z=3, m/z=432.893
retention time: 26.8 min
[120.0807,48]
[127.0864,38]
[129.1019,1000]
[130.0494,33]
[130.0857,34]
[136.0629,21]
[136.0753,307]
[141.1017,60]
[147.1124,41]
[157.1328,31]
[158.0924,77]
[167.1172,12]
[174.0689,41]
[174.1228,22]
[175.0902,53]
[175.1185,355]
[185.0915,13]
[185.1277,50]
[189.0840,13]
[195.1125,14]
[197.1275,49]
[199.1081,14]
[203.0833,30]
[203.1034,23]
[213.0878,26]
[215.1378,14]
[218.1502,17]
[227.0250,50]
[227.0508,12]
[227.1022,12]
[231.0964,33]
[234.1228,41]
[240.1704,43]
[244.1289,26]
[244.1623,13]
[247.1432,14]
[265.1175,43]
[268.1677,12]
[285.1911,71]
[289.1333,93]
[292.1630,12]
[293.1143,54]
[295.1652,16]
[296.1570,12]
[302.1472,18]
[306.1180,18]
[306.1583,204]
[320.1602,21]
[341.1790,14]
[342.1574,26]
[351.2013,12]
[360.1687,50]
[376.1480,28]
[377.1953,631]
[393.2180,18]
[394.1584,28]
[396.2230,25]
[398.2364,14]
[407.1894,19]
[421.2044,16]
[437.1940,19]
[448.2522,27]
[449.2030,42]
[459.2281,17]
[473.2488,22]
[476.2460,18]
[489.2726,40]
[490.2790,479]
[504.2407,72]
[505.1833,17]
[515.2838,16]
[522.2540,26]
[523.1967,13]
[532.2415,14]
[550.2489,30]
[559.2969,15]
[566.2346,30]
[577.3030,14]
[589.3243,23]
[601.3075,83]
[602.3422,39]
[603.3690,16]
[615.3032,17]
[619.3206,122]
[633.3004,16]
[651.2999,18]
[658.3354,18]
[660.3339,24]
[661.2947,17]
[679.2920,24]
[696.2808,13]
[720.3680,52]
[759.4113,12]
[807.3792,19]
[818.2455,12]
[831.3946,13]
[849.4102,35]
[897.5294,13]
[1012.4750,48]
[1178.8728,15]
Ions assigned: 175.1185 -> y1 +R | 306.1583 -> y2 +M | 377.1953 -> y3 +A | 490.2790 -> y4 +L | 619.3206 -> y5 +E | 720.3680 -> y6 +T | 849.4102 -> y7 +E | 1012.4750 -> y8 +Y | 285.1911 -> b2 +(cam)-VK | 448.2522 -> b3 +Y | 807.3792 -> b6 +ETE | 158.0924 -> y1-NH3 | 289.1333 -> y2-NH3 | 360.1687 -> y3-NH3 | 473.2488 -> y4-NH3 | 601.3075 -> y5-H2O | 831.3946 -> y7-H2O | 268.1677 -> b2-NH3 | 660.3339 -> b5-H2O | 129.1019 -> a1 | 157.1328 -> int. LA-CO | 175.0902 -> int. AM-CO | 185.1277 -> int. LA | 203.0833 -> int. AM | 203.1034 -> int. ET-CO | 213.0878 -> int. ET-H2O | 231.0964 -> int. ET | 265.1175 -> int. YE-CO | 292.1630 -> int. KY | 293.1143 -> int. YE | 376.1480 -> int. YET-H2O | 394.1584 -> int. YET | 421.2044 -> int. KYE | 522.2540 -> int. KYET | 136.0753 -> immonium Y
First choice: (cam)-VKYETELAMR
Estimated confidence: 65%
Not ruled out: VK(cam)YETELAMR 5%
Precursor neutral mass: 1295.657 Da

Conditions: The sample analysed here came from Homo sapiens. Protease for the digest: trypsin. The fragmentation method was HCD, and the measurements were made on Orbitrap Exploris 480.